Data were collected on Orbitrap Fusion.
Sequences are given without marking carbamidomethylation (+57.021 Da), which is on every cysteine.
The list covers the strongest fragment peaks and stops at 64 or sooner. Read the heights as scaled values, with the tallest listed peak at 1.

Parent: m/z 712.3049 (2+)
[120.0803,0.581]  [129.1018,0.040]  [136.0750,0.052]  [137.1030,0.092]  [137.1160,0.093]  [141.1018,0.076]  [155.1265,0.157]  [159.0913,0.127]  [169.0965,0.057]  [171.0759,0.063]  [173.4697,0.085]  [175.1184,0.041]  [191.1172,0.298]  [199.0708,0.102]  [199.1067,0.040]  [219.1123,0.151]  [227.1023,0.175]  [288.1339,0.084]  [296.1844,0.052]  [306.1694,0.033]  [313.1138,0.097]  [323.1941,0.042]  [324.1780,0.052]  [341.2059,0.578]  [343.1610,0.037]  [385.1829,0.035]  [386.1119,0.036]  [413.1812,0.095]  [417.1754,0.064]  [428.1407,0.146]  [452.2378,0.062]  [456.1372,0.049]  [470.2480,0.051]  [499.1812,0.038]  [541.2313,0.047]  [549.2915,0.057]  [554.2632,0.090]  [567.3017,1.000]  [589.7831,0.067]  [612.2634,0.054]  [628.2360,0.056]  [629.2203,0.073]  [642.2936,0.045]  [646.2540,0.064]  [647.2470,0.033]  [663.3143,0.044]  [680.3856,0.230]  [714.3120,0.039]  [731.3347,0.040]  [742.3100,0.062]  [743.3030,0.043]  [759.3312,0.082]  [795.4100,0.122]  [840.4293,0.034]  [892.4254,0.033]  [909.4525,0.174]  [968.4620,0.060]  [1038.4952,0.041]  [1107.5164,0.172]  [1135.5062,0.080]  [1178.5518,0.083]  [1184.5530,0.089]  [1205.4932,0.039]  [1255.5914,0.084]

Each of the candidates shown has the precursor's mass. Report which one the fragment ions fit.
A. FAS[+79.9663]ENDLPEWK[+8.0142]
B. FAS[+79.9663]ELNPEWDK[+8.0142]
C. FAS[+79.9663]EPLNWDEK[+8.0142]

Option: A; peptide: FAS[+79.9663]ENDLPEWK[+8.0142]. b and y ions that find a matching peak: 11 for A, 8 for B and 6 for C.

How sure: confident, 99%
Assignments:
| m/z | ion |
|---|---|
| 120.0803 | imm. F |
| 137.1160 | y1-H2O |
| 155.1265 | y1 |
| 159.0913 | imm. W |
| 191.1172 | a2 |
| 199.1067 | int(PE-CO) |
| 219.1123 | b2 |
| 227.1023 | int(PE) |
| 288.1339 | b3-H3PO4 |
| 323.1941 | y2-H2O |
| 324.1780 | y2-NH3 |
| 341.2059 | y2 |
| 343.1610 | int(NDL) |
| 386.1119 | b3 |
| 413.1812 | int(PEW) |
| 417.1754 | b4-H3PO4 |
| 452.2378 | y3-H2O |
| 470.2480 | y3 |
| 549.2915 | y4-H2O |
| 554.2632 | y9-H3PO4²⁺ |
| 567.3017 | y4 |
| 589.7831 | y10-H3PO4²⁺ |
| 663.3143 | parent-H3PO4²⁺ |
| 680.3856 | y5 |
| 759.3312 | b7-H3PO4 |
| 795.4100 | y6 |
| 892.4254 | y7-NH3 |
| 909.4525 | y7 |
| 1038.4952 | y8 |
| 1107.5164 | y9-H3PO4 |
| 1178.5518 | y10-H3PO4 |
| 1205.4932 | y9 |